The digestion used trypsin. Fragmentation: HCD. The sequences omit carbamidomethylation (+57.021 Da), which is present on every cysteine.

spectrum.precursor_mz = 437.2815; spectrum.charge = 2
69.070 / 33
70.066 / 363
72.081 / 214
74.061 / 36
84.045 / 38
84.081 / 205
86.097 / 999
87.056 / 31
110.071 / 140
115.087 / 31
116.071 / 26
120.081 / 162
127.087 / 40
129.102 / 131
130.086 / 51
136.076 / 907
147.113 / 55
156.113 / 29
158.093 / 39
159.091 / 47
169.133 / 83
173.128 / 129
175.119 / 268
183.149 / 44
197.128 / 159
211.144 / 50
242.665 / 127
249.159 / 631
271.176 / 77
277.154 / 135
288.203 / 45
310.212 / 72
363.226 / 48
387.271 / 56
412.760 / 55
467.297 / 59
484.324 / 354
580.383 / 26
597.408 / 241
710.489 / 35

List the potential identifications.
YILPVIR
Confidence: secure, 99%
Also possible: n/a

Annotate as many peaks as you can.
70.066 → imm(P)
72.081 → imm(V)
86.097 → imm(L/I)
136.076 → imm(Y)
158.093 → y(1)-NH3
169.133 → int(PV-CO)
175.119 → y(1)
183.149 → int(LP-CO)
197.128 → int(PV)
211.144 → int(LP)
242.665 → y(4)(2+)
249.159 → a(2)
271.176 → y(2)-NH3
277.154 → b(2)
288.203 → y(2)
310.212 → int(LPV)
387.271 → y(3)
467.297 → y(4)-NH3
484.324 → y(4)
580.383 → y(5)-NH3
597.408 → y(5)
710.489 → y(6)

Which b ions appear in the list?
b2.

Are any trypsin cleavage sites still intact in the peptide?
It has none.

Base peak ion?
m/z 86.097 is identified as imm(L/I), representing the immonium ion of leucine or isoleucine.

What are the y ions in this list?
y1, y2, y3, y4, y5 and y6.